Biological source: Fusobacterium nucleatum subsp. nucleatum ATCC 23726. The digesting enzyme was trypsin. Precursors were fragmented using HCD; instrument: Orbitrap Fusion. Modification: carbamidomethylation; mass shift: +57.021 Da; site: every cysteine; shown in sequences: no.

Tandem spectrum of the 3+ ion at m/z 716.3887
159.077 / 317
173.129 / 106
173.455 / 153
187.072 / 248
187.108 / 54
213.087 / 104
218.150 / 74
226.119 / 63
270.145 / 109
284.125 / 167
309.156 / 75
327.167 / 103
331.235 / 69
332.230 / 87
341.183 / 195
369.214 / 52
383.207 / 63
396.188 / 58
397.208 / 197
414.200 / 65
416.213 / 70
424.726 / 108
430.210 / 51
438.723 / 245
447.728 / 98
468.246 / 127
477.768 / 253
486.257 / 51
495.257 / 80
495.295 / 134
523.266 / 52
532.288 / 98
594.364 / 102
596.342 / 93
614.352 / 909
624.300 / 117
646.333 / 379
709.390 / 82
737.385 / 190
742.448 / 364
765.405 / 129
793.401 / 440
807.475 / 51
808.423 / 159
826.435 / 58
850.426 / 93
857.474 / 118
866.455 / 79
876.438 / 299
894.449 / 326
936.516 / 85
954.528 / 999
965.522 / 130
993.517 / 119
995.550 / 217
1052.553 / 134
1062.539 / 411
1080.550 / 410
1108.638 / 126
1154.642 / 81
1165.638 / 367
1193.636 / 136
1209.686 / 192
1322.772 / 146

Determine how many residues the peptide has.
The peptide has 19 residues.

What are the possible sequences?
1. DRIFNFTVSIPDKPGELAK	near certain, 99%

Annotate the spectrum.
internal-VS (187.108) | internal-PD (213.087) | y2 (218.150) | internal-PGE (284.125) | y3 (331.235) | internal-PDK (341.183) | b6++ (397.208) | b7-H2O++ (438.723) | b7++ (447.728) | internal-PGELA (468.246) | y9++ (477.768) | internal-PDKPG (495.257) | b4 (532.288) | y6-H2O (596.342) | y6 (614.352) | internal-PDKPGE (624.300) | b5 (646.333) | y7 (742.448) | a6 (765.405) | b6 (793.401) | y8 (857.474) | a7 (866.455) | b7-H2O (876.438) | b7 (894.449) | y9-H2O (936.516) | y9 (954.528) | a8 (965.522) | b8 (993.517) | a9 (1052.553) | b9-H2O (1062.539) | b9 (1080.550) | y11 (1154.642) | a10 (1165.638) | b10 (1193.636)
Further peaks fit a co-eluting peptide: DAEPTQSVLTITSNVVYGKK, charge 3, m/z 717.38; its peaks: b2 (187.072) | y3 (332.230) | y4 (495.295) | y5 (594.364) | y7 (807.475) | y9 (995.550) | y10 (1108.638) | y11 (1209.686) | y12 (1322.772)